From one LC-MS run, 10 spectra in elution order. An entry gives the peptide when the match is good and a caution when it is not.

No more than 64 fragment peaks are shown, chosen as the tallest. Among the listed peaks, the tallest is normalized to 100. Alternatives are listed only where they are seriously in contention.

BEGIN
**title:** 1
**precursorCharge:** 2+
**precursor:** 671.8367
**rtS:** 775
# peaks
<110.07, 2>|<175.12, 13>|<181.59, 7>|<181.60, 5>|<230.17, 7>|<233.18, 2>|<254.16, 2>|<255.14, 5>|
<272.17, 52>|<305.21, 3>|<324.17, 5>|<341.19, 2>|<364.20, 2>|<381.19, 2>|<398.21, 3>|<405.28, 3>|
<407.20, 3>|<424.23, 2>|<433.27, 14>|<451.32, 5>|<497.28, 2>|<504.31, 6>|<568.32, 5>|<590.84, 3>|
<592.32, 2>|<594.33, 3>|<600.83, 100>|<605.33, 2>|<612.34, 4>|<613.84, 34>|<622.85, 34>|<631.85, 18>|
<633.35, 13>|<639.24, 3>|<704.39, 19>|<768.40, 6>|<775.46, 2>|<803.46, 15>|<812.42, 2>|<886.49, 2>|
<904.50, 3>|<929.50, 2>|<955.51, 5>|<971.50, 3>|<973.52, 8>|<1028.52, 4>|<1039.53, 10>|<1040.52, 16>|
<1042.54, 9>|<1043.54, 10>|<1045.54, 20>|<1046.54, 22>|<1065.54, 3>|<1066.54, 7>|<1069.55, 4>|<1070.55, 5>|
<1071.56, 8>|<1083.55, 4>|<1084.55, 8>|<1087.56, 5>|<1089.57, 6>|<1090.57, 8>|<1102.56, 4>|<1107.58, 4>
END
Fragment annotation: y1 +R 175.12, y2 +P 272.17, b1 +(tmtpro)-Q 433.27, b2 +A 504.31, b3 +E 633.35, b4 +A 704.39, b5 +V 803.46, b6 +T 904.50, y2-H2O 254.16, y2-NH3 255.14, y3-H3PO4 341.19, y6-H3PO4 612.34, y8-H3PO4 812.42, b6-H2O 886.49, b7-H3PO4 973.52, a1 405.28, a5 775.46, parent-H3PO4++ 622.85, tag ion 305.21
Call: (tmtpro)-QAEAVTS(ph)PR, confident
Calculated mass: 1341.6614 Da | Explained intensity: 34% | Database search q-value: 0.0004 | Neutral mass: 1341.659 Da

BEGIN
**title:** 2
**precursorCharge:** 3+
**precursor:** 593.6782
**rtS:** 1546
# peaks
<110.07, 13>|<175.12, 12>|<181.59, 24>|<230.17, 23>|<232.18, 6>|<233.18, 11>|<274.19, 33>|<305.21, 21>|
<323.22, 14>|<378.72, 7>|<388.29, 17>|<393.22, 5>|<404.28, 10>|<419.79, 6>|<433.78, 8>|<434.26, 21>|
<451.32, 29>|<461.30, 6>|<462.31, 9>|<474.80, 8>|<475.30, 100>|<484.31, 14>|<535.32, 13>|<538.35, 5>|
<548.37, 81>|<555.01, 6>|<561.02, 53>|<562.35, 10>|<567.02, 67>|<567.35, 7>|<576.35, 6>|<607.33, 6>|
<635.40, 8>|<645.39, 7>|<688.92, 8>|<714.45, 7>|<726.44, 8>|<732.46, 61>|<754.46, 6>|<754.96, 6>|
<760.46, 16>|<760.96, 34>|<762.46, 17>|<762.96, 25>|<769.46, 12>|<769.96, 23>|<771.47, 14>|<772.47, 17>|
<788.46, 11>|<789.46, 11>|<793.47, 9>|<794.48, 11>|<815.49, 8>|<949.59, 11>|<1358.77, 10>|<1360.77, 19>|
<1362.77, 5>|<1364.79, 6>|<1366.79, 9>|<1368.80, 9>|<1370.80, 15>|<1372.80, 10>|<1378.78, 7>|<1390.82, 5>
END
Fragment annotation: y1 +K(tmtpro) 451.32, y2 +P 548.37, y3 +S 635.40, y4 +P 732.46, b1 +(tmtpro)-E 434.26, b2++ +K(tmtpro) 433.78, y4-H2O 714.45, y5-H3PO4 815.49, b3-H3PO4 949.59, b3-H3PO4++ 475.30, b5-H3PO4++ 567.35, b5-H2O++ 607.33, parent-H3PO4+++ 561.02, tag ion 305.21
Call: (tmtpro)-EK(tmtpro)T(ph)PSPK(tmtpro), confident
Calculated mass: 1778.0161 Da | Explained intensity: 39% | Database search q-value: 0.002 | Protein match: Nuclear ubiquitous casein and cyclin-dependent kinase substrate 1 (Nucks1, Q80XU3) | Neutral mass: 1778.013 Da

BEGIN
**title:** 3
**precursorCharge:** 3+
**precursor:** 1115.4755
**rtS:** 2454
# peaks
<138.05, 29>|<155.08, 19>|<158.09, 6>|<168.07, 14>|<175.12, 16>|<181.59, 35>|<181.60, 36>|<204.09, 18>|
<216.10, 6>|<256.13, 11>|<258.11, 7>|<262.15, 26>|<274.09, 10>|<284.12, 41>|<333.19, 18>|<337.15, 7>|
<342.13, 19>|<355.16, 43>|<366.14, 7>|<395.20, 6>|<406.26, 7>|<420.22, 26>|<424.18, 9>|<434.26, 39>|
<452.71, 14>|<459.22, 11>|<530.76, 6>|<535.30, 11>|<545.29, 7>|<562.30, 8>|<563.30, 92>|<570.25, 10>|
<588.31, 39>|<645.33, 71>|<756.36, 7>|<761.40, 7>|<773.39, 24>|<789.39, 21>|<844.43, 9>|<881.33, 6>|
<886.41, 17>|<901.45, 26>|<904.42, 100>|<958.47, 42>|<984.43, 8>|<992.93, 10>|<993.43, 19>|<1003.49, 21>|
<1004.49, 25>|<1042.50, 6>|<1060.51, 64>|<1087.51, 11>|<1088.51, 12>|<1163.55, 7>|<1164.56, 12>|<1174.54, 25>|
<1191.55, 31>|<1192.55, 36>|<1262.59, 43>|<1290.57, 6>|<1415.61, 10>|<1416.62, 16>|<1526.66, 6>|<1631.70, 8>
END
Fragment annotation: y1 +R 175.12, y2 +S 262.15, y3 +A 333.19, y4 +S 420.22, y6 +PA 588.31, y7 +G 645.33, y8 +Q 773.39, y9 +A 844.43, y10 +G 901.45, y11 +G 958.47, y12 +E 1087.51, y13 +S 1174.54, b1 +(tmtpro)-E 434.26, b2 +E 563.30, b4 +PE 789.39, b5 +D 904.42, b6 +V 1003.49, b7 +G 1060.51, b8 +M 1191.55, b9 +A 1262.59, y1-NH3 158.09, y8-NH3 756.36, y16-H3PO4 1415.61, y22-H3PO4++ 992.93, b2-H2O 545.29, b5-H2O 886.41, b7-H2O 1042.50, a1 406.26, a2 535.30, a4 761.40, a8 1163.55, PG internal 155.08, SQ internal 216.10, PAS internal 256.13, GEA internal 258.11, PGE internal 284.12, PED internal 342.13, APGE internal 355.16, PGEASQ internal 570.25, y22-H3PO4++ isotope 993.43, b6 isotope 1004.49, y12 isotope 1088.51, b8 isotope 1192.55, y16-H3PO4 isotope 1416.62
Call: (tmtpro)-EEPEDVGMAPGEASQGS(ph)DSEGGAQGPASASR, likely; (tmtpro)-EEPEDVGMAPGEAS(ph)QGSDSEGGAQGPASASR, unlikely
The site of the modification is ambiguous.
Protein match: (E3-independent) E2 ubiquitin-conjugating enzyme UBE2O (Ube2o, Q6ZPJ3) | Neutral mass: 3343.405 Da

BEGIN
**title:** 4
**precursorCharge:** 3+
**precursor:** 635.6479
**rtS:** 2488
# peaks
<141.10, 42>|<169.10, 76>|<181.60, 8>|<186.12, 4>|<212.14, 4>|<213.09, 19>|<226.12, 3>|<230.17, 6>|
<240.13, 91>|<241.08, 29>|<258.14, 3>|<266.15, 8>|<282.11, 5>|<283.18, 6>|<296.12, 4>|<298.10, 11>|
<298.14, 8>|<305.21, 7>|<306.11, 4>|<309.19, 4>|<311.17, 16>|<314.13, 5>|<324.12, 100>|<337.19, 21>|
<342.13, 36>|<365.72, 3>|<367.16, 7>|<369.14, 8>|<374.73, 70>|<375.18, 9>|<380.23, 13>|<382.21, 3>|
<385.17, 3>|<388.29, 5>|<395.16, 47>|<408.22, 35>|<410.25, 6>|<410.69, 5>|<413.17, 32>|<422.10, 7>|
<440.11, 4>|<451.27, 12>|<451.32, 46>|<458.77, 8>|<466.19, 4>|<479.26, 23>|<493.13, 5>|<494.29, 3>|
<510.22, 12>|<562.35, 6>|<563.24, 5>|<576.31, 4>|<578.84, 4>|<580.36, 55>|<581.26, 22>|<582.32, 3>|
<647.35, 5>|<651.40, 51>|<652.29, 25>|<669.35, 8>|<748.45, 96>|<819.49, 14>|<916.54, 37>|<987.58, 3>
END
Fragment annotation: y1 +K(tmtpro) 451.32, y2 +E 580.36, y3 +A 651.40, y4 +P 748.45, y4++ 374.73, y5 +A 819.49, y5++ 410.25, y6 +P 916.54, y6++ 458.77, y7 +A 987.58, y7++ 494.29, b3 +(ac)-S(ph)ET 440.11, y2-H2O 562.35, y4-H2O++ 365.72, b2-H3PO4 241.08, b3-H3PO4 342.13, b3-H2O 422.10, b4-H3PO4 413.17, b4-H2O 493.13, b5-H3PO4 510.22, b6-H3PO4 581.26, b7-H3PO4 652.29, AP-CO internal 141.10, AP internal 169.10, APA internal 240.13, PAP internal 266.15, PAE internal 298.14, APAA internal 311.17, PAAP internal 337.19, PAAPA internal 408.22, PAAPAA internal 479.26, tag ion 305.21
Call: (ac)-S(ph)ETAPAAPAAPAPAEK(tmtpro), probable
Calculated mass: 1903.9253 Da | Explained intensity: 73% | Protein match: Histone H1.4 (H1-4, P43274) | Neutral mass: 1903.922 Da

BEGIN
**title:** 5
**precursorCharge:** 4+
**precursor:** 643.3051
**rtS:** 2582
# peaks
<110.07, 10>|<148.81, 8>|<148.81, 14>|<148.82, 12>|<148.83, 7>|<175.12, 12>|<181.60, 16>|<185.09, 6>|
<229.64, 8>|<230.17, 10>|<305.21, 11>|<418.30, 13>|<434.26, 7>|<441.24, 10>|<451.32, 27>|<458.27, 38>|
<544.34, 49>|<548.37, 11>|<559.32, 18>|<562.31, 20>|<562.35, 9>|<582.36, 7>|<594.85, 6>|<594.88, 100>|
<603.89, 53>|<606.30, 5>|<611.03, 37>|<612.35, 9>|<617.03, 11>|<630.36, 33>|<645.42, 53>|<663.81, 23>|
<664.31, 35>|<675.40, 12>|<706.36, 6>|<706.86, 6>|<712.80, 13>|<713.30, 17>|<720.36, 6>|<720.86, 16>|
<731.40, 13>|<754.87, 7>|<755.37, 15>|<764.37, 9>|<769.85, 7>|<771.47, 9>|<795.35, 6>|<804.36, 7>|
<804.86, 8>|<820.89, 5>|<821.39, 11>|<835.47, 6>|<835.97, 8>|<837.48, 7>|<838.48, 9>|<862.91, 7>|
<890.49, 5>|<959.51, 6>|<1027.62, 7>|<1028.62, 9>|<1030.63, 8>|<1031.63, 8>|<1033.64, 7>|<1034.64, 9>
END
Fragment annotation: y1 +R 175.12, y4 +PSV 458.27, y4++ 229.64, y5 +T 559.32, y6 +A 630.36, y7 +T 731.40, b1 +(tmtpro)-E 434.26, b3 +AG 562.31, b4 +L 675.40, b6 +SQ 890.49, b10++ 712.80, y4-NH3 441.24, y6-H2O 612.35, b7-H3PO4 959.51, b9-H3PO4++ 606.30, b10-H3PO4++ 663.81, b11-H3PO4++ 720.36, b13-H3PO4++ 820.89, immonium H 110.07, tag ion 305.21, b10-H3PO4++ isotope 664.31, b10++ isotope 713.30
Call: (tmtpro)-EAGLSQS(ph)HDDLSNTTATPSVR, likely; (tmtpro)-EAGLS(ph)QSHDDLSNTTATPSVR, unlikely
The site of the modification is ambiguous.
Neutral mass: 2569.191 Da

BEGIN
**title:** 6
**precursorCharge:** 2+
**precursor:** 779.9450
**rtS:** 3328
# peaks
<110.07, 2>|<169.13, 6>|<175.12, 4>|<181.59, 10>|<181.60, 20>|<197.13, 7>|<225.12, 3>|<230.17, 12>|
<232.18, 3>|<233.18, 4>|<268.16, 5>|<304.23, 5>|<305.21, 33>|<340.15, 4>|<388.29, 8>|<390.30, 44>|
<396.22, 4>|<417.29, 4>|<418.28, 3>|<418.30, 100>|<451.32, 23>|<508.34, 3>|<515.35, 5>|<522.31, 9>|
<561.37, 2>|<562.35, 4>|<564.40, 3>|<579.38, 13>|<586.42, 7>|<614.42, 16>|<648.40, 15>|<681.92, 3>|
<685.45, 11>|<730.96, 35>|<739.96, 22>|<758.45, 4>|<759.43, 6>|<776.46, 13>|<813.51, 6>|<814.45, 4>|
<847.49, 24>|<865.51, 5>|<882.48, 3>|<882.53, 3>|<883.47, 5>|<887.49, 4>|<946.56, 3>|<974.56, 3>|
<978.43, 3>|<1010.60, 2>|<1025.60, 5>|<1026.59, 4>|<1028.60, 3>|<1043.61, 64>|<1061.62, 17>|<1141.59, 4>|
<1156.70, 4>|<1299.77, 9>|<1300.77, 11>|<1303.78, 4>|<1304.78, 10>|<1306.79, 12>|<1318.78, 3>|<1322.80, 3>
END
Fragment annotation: y1 +K(tmtpro) 451.32, y2 +Q 579.38, y7 1141.59, b1 +(tmtpro)-L 418.30, b2 +P 515.35, b3 +V 614.42, b4 +A 685.45, b5 +Q 813.51, y2-H2O 561.37, y2-NH3 562.35, y3-H3PO4 648.40, y4-H3PO4 776.46, y5-H3PO4 847.49, y6-H3PO4 946.56, y7-H3PO4 1043.61, y7-H3PO4++ 522.31, b6-H3PO4 882.53, b7-H3PO4 1010.60, a1 390.30, a3 586.42, parent-H3PO4++ 730.96, PV-CO internal 169.13, PV internal 197.13, PVA internal 268.16, PVAQ internal 396.22, tag ion 305.21
Call: (tmtpro)-LPVAQS(ph)QK(tmtpro), confident
Calculated mass: 1557.8777 Da | Explained intensity: 66% | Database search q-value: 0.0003 | Protein match: MICOS complex subunit Mic60 (Immt, Q8CAQ8) | Neutral mass: 1557.875 Da

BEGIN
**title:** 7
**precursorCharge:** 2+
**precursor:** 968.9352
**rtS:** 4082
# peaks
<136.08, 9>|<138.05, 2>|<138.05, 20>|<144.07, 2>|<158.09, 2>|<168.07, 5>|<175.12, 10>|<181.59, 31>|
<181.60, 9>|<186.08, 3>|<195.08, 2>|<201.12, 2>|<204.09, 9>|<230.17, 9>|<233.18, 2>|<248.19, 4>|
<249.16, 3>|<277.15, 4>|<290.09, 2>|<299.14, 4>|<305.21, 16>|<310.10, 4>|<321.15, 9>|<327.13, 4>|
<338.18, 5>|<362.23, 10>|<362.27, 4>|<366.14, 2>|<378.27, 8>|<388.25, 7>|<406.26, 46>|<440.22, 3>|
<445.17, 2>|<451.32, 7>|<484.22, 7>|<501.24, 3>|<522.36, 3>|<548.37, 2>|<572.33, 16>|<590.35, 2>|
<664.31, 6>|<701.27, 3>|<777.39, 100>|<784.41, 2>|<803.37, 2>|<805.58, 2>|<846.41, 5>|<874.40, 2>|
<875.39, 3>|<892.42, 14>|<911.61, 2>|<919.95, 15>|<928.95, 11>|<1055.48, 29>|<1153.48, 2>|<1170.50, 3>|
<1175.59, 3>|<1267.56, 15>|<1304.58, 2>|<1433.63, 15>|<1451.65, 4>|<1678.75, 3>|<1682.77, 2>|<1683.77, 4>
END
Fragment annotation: y1 +R 175.12, y2 +Y 338.18, y3 +Y 501.24, y4 +Y 664.31, y5 +L 777.39, y6 +D 892.42, y7 +Y 1055.48, y8 +D 1170.50, y9 +P 1267.56, b1 +(tmtpro)-T 406.26, y1-NH3 158.09, y2-NH3 321.15, y3-NH3 484.22, y6-H2O 874.40, y6-NH3 875.39, y8-NH3 1153.48, y11-H3PO4 1433.63, b3-H3PO4 572.33, b5-H3PO4 784.41, b8-H3PO4 1175.59, a1 378.27, parent-H3PO4++ 919.95, LY-CO internal 249.16, LY internal 277.15, YY-CO internal 299.14, YY internal 327.13, LYY internal 440.22, immonium Y 136.08, tag ion 305.21
Call: (tmtpro)-TPS(ph)PDYDLYYYR, probable
Calculated mass: 1935.8617 Da | Explained intensity: 66% | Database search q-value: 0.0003 | Protein match: Titin (Ttn, A2ASS6) | Neutral mass: 1935.856 Da

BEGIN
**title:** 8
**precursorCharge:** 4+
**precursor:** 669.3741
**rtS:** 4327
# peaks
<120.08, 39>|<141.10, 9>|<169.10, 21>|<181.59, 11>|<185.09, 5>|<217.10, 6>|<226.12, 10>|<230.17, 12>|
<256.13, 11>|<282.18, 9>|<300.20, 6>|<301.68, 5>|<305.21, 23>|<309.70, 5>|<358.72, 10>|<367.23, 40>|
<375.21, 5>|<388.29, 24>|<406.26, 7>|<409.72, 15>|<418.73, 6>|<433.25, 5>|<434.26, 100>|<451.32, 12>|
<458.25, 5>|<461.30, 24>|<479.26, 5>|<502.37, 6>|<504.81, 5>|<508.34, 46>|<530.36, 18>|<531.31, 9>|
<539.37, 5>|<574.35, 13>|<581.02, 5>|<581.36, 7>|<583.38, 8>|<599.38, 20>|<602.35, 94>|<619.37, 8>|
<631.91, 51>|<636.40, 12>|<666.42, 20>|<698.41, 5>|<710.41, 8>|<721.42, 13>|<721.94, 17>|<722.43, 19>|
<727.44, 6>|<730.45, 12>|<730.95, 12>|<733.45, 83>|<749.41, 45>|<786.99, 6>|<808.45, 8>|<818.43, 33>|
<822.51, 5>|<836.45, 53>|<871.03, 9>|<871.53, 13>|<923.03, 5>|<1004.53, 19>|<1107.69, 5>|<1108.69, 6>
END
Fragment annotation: y1 +K(tmtpro) 451.32, y2 +G 508.34, y3 +Q 636.40, y4 +P 733.45, y4++ 367.23, y5++ +K(tmtpro) 583.38, y6++ +P 631.91, b1 +(tmtpro)-E 434.26, b2 +P 531.31, b3 +A 602.35, b4 +F 749.41, b5 +S 836.45, b7 +PA 1004.53, y3-NH3 619.37, y4-NH3++ 358.72, y7-H3PO4++ 666.42, y8-H3PO4++ 730.45, y9-H3PO4++ 786.99, y10-H3PO4++ 822.51, y11-H3PO4++ 871.03, b5-H2O 818.43, a1 406.26, a3 574.35, a4 721.42, a5 808.45, PA-CO internal 141.10, PA internal 169.10, SP internal 185.09, PQ internal 226.12, SPA internal 256.13, PAL internal 282.18, PK(tmtpro)-CO internal 502.37, PK(tmtpro) internal 530.36, immonium F 120.08, tag ion 305.21, y8-H3PO4++ isotope 730.95, y11-H3PO4++ isotope 871.53
Call: (tmtpro)-EPAFSPALQS(ph)PK(tmtpro)PQGK(tmtpro), confident
Calculated mass: 2673.4713 Da | Explained intensity: 78% | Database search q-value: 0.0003 | Protein match: Isoform 3 of Echinoderm microtubule-associated protein-like 1 (Eml1, Q05BC3-3) | Neutral mass: 2673.467 Da

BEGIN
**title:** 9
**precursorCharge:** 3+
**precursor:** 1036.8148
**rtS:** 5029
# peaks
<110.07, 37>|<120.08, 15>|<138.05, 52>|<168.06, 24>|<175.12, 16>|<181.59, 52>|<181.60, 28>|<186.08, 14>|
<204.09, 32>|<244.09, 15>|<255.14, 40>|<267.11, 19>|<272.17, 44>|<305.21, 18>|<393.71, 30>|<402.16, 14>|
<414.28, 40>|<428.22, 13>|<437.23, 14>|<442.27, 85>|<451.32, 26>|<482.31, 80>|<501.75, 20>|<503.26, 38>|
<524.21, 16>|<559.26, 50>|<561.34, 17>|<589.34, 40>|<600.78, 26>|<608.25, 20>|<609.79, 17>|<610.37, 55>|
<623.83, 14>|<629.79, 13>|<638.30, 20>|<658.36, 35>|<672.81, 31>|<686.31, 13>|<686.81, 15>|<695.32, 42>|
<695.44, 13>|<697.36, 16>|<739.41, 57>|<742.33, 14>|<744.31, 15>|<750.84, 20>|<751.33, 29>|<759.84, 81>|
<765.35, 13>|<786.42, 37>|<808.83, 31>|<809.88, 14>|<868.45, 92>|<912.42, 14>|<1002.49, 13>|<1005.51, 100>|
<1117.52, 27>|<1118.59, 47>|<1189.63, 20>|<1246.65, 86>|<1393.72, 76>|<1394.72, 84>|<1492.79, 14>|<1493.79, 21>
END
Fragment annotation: y1 +R 175.12, y2 +P 272.17, y4 +PL 482.31, y5 +Q 610.37, y6 +E 739.41, y7 +E 868.45, y8 +H 1005.51, y8++ 503.26, y9 +L 1118.59, y10 +A 1189.63, y11 +G 1246.65, y11++ 623.83, y12 +F 1393.72, y12++ 697.36, y13 +V 1492.79, b1 +(tmtpro)-H 442.27, b2 +F 589.34, b7++ 608.25, b10++ +TGN 744.31, b11++ +E 808.83, y2-NH3 255.14, b3-H3PO4 658.36, b4-H3PO4 786.42, b4-H3PO4++ 393.71, b5-H3PO4++ 437.23, b6-H3PO4 1002.49, b6-H3PO4++ 501.75, b7-H3PO4 1117.52, b7-H3PO4++ 559.26, b8-H3PO4++ 609.79, b9-H3PO4++ 638.30, b10-H3PO4++ 695.32, b11-H3PO4++ 759.84, a1 414.28, a2 561.34, NE internal 244.09, HE internal 267.11, TGNE internal 402.16, HEEQ internal 524.21, immonium H 110.07, immonium F 120.08, tag ion 305.21, y12 isotope 1394.72, y13 isotope 1493.79
Call: (tmtpro)-HFS(ph)QSEDTGNEVFGALHEEQPLPR, possible; (tmtpro)-HFSQS(ph)EDTGNEVFGALHEEQPLPR, unlikely
The site of the modification is ambiguous.
Protein match: Ral GTPase-activating protein subunit alpha-1 (Ralgapa1, Q6GYP7) | Neutral mass: 3107.423 Da

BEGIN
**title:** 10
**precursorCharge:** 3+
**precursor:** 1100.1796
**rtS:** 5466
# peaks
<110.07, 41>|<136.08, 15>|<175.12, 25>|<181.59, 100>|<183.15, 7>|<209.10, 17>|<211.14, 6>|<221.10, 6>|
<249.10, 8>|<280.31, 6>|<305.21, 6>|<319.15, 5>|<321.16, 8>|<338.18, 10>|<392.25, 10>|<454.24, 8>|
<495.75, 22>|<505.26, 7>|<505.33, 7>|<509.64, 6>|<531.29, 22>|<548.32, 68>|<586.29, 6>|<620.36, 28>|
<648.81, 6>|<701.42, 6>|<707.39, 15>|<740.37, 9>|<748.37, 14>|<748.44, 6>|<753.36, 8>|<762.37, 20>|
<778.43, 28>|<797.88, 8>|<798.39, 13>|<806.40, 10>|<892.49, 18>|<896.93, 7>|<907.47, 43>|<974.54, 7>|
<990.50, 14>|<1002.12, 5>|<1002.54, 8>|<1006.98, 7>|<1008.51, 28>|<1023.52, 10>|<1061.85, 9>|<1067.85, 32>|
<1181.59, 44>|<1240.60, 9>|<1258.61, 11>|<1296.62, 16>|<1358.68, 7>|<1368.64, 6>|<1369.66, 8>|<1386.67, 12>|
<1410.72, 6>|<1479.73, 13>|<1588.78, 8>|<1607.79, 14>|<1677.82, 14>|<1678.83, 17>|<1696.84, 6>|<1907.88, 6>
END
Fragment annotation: y1 +R 175.12, y2 +Y 338.18, y4 +PL 548.32, y6 +SI 748.44, y8 +GS 892.49, y9 +M 1023.52, y11 +GT 1181.59, y12 +D 1296.62, y12++ 648.81, b1 +(tmtpro)-S 392.25, b2 +L 505.33, b3 +D 620.36, b4 +S 707.39, b5 +A 778.43, b6 +E 907.47, b7 +T 1008.51, b9 +YS 1258.61, b10 +Q 1386.67, b11++ +H 762.37, b12++ +A 797.88, y2-NH3 321.16, y4-NH3 531.29, y16-H3PO4 1677.82, b7-H2O 990.50, b9-H2O 1240.60, b11-H2O++ 753.36, a10 1358.68, IP-CO internal 183.15, HA internal 209.10, IP internal 211.14, immonium H 110.07, immonium Y 136.08, tag ion 305.21, b12++ isotope 798.39, y16-H3PO4 isotope 1678.83
Call: (tmtpro)-SLDSAETYSQHAQS(ph)LDGTMGSSIPLYR, confident
Calculated mass: 3297.5185 Da | Explained intensity: 63% | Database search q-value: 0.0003 | Protein match: Sorbin and SH3 domain-containing protein 2 (Sorbs2, Q3UTJ2) | Neutral mass: 3297.517 Da

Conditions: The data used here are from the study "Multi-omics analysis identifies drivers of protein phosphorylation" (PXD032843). The sample analysed here came from Mus musculus. Digest: trypsin. Fragmentation technique: HCD.